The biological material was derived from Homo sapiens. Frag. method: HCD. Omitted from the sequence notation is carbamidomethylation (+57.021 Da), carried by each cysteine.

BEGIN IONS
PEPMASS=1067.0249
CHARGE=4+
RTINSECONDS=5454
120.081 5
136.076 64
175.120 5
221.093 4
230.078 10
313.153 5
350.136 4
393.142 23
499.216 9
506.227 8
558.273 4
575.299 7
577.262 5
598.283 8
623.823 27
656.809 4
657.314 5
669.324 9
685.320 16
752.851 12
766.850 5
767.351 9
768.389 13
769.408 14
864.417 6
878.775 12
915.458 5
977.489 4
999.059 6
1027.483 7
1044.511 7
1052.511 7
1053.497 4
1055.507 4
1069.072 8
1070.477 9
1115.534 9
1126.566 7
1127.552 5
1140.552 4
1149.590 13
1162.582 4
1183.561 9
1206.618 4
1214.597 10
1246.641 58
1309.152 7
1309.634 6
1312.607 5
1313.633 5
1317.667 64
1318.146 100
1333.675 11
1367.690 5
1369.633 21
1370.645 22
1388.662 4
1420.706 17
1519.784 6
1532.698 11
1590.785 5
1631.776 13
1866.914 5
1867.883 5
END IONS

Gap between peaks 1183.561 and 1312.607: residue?
It works out to 129.046, which fits glutamate (E) (residue mass 129.043).

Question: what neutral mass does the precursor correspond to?
From (m/z − 1.00728) × 4 we get 4264.070 Da.

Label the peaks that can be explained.
- y1 +R, 175.120
- y6, 769.408
- y10, 1149.590
- y10^2, 575.299
- y11 +P, 1246.641
- y11^2, 623.823
- y12 +S, 1333.675
- y13 +S, 1420.706
- y14 +V, 1519.784
- y17 +FEA, 1866.914
- y25^2, 1317.667
- y25^3, 878.775
- b2 +ND, 230.078
- b3 +Y, 393.142
- b4 +L, 506.227
- b5 +A, 577.262
- b9, 1070.477
- b10 +I, 1183.561
- b11 +E, 1312.607
- b11^2, 656.809
- b12 +G, 1369.633
- b12^2, 685.320
- b13 +Y, 1532.698
- b13^2, 766.850
- b14 +V, 1631.776
- y25-17^2, 1309.152
- int. GY, 221.093
- int. PSQ, 313.153
- int. EGY, 350.136
- int. PSQAD, 499.216
- int. PSQADV, 598.283
- immonium F, 120.081
- immonium Y, 136.076
- b11^2 13C, 657.314
- b13^2 13C, 767.351
- b12 13C, 1370.645

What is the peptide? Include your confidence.
NDYLADKSYIEGYVPSQADVAVFEAVSSPPPADLCHALR - 99%